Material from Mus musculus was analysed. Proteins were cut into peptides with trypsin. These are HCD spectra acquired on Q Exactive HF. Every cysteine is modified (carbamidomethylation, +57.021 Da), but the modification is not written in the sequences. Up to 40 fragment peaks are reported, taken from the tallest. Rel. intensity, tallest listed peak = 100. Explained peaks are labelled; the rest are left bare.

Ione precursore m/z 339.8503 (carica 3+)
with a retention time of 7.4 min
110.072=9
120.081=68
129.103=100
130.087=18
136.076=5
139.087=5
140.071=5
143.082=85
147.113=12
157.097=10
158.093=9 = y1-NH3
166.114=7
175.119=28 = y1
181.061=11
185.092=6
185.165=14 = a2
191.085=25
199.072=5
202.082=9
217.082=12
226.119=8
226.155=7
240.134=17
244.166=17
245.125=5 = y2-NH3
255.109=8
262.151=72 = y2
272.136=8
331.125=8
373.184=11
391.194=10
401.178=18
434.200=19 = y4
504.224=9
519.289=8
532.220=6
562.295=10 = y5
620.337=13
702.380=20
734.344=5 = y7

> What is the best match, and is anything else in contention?
VLAGDKGDSR [high, 99%]